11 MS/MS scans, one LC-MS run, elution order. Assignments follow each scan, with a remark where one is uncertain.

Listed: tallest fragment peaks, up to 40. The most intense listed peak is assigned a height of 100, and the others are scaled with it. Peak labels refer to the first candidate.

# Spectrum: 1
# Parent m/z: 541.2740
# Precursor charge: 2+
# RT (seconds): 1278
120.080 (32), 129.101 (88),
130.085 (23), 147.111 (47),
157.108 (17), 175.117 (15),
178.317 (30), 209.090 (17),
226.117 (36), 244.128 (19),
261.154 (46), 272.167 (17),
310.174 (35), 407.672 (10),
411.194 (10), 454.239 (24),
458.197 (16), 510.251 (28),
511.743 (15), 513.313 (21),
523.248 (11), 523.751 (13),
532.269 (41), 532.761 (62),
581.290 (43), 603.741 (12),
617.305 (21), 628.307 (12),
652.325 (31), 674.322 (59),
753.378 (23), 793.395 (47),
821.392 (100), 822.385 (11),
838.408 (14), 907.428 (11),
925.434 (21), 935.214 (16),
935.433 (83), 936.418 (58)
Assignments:
- 147.111: y1 +K
- 261.154: y2 +N
- 628.307: y5 +YGF
- 925.434: y8 +PAE
- 454.239: b4
- 617.305: b5 +Y
- 674.322: b6 +G
- 821.392: b7 +F
- 411.194: b7^2
- 935.433: b8 +N
- 129.101: y1-H2O
- 130.085: y1-NH3
- 244.128: y2-NH3
- 907.428: y8-H2O
- 793.395: a7
- 532.269: p-H2O^2
- 532.761: p-NH3^2
- 120.080: immonium F
Best hit: RPAEYGFNK
Estimated confidence: 99%

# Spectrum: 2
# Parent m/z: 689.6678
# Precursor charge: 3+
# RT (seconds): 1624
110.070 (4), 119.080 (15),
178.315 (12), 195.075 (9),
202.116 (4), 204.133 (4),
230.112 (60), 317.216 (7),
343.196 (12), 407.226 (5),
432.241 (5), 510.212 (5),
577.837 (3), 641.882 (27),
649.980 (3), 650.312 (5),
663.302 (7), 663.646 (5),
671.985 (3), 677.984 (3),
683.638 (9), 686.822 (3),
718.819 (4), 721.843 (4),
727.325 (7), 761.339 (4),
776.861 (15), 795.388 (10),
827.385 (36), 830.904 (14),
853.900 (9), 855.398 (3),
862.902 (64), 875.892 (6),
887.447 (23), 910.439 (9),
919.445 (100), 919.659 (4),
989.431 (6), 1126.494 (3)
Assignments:
- 204.133: y2 +GK
- 317.216: y3 +L
- 432.241: y4 +D
- 989.431: y9
- 1126.494: y10 +H
- 663.302: y12^2 +AQ
- 727.325: y13^2 +Q
- 776.861: y14^2 +V
- 827.385: y15^2 +T
- 862.902: y16^2 +A
- 919.445: y17^2 +L
- 230.112: b2 +TQ
- 343.196: b3 +L
- 875.892: b16^2
- 718.819: y13-NH3^2
- 795.388: y15-CH4SO^2
- 830.904: y16-CH4SO^2
- 853.900: y16-H2O^2
- 887.447: y17-CH4SO^2
- 910.439: y17-H2O^2
- 202.116: a2
- 110.070: immonium H
Best hit: TQLATVQAQHSHAM(+15.99)DDLGK
Estimated confidence: 99%

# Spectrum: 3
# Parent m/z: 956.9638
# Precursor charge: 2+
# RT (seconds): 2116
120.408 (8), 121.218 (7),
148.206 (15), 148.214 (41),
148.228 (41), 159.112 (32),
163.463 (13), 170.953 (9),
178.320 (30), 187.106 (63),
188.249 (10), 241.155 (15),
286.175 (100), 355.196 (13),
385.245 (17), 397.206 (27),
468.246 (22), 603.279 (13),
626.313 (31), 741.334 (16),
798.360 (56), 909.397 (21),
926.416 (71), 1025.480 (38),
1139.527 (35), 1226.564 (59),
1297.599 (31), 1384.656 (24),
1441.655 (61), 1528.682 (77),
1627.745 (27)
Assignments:
- 397.206: y3 +SYK
- 468.246: y4 +A
- 626.313: y6 +SA
- 741.334: y7 +D
- 798.360: y8 +G
- 926.416: y9 +Q
- 1025.480: y10 +V
- 1139.527: y11 +N
- 1226.564: y12 +S
- 1297.599: y13 +A
- 1441.655: y15 +GS
- 1528.682: y16 +S
- 1627.745: y17 +V
- 187.106: b2 +SV
- 286.175: b3 +V
- 385.245: b4 +V
- 909.397: y9-NH3
- 159.112: a2
Best hit: SVVVSGSASNVQGDSAASYK
Estimated confidence: 99%

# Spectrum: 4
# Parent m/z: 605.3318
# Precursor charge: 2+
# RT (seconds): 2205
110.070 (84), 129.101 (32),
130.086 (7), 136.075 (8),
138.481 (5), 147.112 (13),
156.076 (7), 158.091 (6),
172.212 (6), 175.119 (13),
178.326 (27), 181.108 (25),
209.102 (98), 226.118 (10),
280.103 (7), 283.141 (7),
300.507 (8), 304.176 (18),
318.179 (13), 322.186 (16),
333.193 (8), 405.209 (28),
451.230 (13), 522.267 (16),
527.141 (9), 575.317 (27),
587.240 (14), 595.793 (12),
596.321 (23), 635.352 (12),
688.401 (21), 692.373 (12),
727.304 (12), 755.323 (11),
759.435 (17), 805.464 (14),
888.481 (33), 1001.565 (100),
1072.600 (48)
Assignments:
- 147.112: y1 +K
- 318.179: y3 +GN
- 405.209: y4 +S
- 575.317: y6 +GI
- 688.401: y7 +I
- 759.435: y8 +A
- 888.481: y9 +E
- 1001.565: y10 +L
- 1072.600: y11 +A
- 209.102: b2 +HA
- 322.186: b3 +L
- 451.230: b4 +E
- 522.267: b5 +A
- 635.352: b6 +I
- 692.373: b7 +G
- 805.464: b8 +I
- 129.101: y1-H2O
- 130.086: y1-NH3
- 304.176: b3-H2O
- 181.108: a2
- 596.321: p-H2O^2
- 110.070: immonium H
Best hit: HALEAIGISGNK
Estimated confidence: 99%

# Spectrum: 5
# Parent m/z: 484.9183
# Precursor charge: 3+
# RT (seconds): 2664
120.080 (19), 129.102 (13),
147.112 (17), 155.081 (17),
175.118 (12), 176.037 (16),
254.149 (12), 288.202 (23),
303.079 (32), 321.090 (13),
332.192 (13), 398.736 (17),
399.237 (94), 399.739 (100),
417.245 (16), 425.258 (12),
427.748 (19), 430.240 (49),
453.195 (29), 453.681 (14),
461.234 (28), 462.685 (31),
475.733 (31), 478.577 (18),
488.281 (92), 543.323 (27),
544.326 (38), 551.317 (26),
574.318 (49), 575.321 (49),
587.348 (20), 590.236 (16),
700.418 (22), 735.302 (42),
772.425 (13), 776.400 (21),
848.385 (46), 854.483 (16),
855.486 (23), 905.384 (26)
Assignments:
- 175.118: y1 +R
- 288.202: y2 +L
- 417.245: y3 +E
- 488.281: y4 +A
- 587.348: y5 +V
- 399.237: y3-H2O
- 735.302: b7-H2O
- 848.385: b8-H2O
Best hit: EATQHADLVAELR
Estimated confidence: 90%

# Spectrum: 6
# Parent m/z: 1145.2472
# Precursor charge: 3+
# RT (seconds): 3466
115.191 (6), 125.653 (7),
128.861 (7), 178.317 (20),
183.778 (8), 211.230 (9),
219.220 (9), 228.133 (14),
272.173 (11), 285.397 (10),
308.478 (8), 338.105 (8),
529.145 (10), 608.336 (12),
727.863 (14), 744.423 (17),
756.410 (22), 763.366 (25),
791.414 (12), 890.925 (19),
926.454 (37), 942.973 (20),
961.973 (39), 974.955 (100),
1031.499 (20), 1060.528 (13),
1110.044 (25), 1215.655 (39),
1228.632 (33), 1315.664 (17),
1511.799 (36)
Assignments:
- 744.423: y7
- 1215.655: y12
- 608.336: y12^2
- 1511.799: y15 +PAQ
- 756.410: y15^2
- 727.863: b13^2
- 763.366: b14^2 +A
- 890.925: b17^2 +PSA
- 926.454: b18^2 +A
- 961.973: b19^2 +A
- 1110.044: b22^2 +PAQ
- 228.133: internal VQ
Best hit: RSSEPHIFASLDNAPSAAAPAQPTSSVPVQTATK
Estimated confidence: 60%

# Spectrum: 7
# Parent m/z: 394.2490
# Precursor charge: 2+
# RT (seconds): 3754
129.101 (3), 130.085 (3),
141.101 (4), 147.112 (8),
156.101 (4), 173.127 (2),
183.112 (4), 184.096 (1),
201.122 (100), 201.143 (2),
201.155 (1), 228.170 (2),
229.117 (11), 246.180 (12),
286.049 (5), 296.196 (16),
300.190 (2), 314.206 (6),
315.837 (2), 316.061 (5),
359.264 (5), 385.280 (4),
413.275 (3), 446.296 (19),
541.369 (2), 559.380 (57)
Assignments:
- 147.112: y1 +K
- 246.180: y2 +V
- 359.264: y3 +L
- 446.296: y4 +S
- 559.380: y5 +I
- 229.117: b2 +DI
- 129.101: y1-H2O
- 130.085: y1-NH3
- 228.170: y2-H2O
- 541.369: y5-H2O
- 201.122: a2
- 314.206: a3
- 300.190: internal SLV
- 413.275: internal ISLV
Best hit: DIISLVK
Estimated confidence: 99%

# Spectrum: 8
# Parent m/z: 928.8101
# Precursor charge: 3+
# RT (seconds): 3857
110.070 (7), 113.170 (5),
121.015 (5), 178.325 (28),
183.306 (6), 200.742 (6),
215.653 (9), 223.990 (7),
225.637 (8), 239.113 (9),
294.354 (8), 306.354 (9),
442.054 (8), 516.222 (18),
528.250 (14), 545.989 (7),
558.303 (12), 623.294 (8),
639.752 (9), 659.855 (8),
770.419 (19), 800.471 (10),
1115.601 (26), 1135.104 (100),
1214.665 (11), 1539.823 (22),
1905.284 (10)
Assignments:
- 800.471: y7
- 1115.601: y10 +TVD
- 558.303: y10^2
- 1214.665: y11 +V
- 1539.823: y14 +PEV
- 770.419: y14^2
- 1135.104: y21^2
- 516.222: b4
- 623.294: b11^2
- 528.250: b9-H2O^2
- 239.113: internal HT
- 110.070: immonium H
Best hit: NYHTPPYVTATPEVVTVDLSAERPK
Estimated confidence: 60%

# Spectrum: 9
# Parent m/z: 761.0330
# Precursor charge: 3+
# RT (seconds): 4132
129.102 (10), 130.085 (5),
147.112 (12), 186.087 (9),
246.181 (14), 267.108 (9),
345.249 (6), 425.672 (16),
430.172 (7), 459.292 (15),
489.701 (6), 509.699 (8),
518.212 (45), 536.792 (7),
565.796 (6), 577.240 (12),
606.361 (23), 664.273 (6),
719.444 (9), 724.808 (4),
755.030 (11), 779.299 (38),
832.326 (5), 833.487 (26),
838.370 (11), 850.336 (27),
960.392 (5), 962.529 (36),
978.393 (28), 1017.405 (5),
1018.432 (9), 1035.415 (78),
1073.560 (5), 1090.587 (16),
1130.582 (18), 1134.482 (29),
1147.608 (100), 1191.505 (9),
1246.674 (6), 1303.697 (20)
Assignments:
- 147.112: y1 +K
- 246.181: y2 +V
- 345.249: y3 +V
- 459.292: y4 +N
- 606.361: y5 +F
- 719.444: y6 +L
- 833.487: y7 +N
- 962.529: y8 +E
- 1090.587: y9 +Q
- 1147.608: y10 +G
- 1246.674: y11 +V
- 1303.697: y12 +G
- 267.108: b2 +HE
- 430.172: b3 +Y
- 577.240: b4 +F
- 664.273: b5 +S
- 779.299: b6 +D
- 850.336: b7 +A
- 425.672: b7^2
- 978.393: b8 +Q
- 489.701: b8^2
- 1035.415: b9 +G
- 518.212: b9^2
- 1134.482: b10 +V
- 1191.505: b11 +G
- 724.808: b13^2 +QE
- 838.370: b15^2 +NL
- 129.102: y1-H2O
- 130.085: y1-NH3
- 1073.560: y9-NH3
- 536.792: y9-H2O^2
- 1130.582: y10-NH3
- 565.796: y10-NH3^2
- 832.326: b7-H2O
- 960.392: b8-H2O
- 1017.405: b9-H2O
- 509.699: b9-NH3^2
- 755.030: p-H2O^3
- 186.087: internal QG
Best hit: HEYFSDAQGVGQENLFNVVK
Estimated confidence: 99%

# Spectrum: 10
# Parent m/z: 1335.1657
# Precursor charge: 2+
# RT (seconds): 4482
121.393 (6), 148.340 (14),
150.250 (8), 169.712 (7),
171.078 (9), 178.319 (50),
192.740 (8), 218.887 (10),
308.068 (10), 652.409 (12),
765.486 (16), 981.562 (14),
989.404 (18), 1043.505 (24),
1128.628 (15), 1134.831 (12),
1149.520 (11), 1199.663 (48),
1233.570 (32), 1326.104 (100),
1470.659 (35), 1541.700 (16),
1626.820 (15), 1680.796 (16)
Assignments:
- 1043.505: y10
- 1470.659: y14
- 1541.700: y15 +A
- 652.409: b6
- 765.486: b7 +L
- 981.562: b9 +SE
- 1128.628: b10 +F
- 1199.663: b11 +A
- 1626.820: b15
Best hit: KPIEAILSEFAPSQDPNEEAAADVK
Estimated confidence: 90%

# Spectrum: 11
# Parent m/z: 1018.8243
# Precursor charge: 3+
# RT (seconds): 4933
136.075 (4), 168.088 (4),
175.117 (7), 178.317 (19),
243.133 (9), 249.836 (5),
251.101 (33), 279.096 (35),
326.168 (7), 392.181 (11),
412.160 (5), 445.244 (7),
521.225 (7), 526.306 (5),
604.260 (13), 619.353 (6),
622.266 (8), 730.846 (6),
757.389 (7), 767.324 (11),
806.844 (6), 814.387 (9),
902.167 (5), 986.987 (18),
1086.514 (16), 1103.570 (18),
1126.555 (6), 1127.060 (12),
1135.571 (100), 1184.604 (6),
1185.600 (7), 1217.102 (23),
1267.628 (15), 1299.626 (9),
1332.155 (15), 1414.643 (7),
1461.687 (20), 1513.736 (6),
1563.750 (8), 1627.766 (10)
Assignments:
- 175.117: y1 +R
- 1086.514: y9
- 1299.626: y11 +NV
- 1414.643: y12 +D
- 1513.736: y13 +V
- 1627.766: y14 +N
- 814.387: y14^2
- 986.987: y17^2 +FVV
- 1135.571: y20^2 +PSI
- 1217.102: y21^2 +Y
- 1267.628: y22^2 +T
- 1332.155: y23^2 +E
- 279.096: b2 +DY
- 392.181: b3 +I
- 521.225: b4 +E
- 622.266: b5 +T
- 1103.570: y20-CH4SO^2
- 1126.555: y20-H2O^2
- 1127.060: y20-NH3^2
- 604.260: b5-H2O
- 767.324: b6-H2O
- 251.101: a2
- 243.133: internal IE
- 445.244: internal PSIF
- 136.075: immonium Y
Best hit: DYIETYPSIFVVNVDNVGSNQM(+15.99)HQIR
Estimated confidence: 99%

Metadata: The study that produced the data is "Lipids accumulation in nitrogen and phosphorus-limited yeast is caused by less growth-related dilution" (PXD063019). Species in the dataset: Yarrowia lipolytica and Rhodotorula toruloides. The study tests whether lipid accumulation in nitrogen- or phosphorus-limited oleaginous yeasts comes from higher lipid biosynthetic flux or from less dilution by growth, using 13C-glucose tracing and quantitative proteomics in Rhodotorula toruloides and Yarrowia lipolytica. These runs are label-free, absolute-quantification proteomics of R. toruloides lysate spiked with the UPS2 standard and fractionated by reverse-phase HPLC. Sample details: strain: IFO0880; material: cells; method: label-free data-dependent acquisition, Orbitrap Fusion Lumos. Protease: trypsin. Fragmentation by HCD.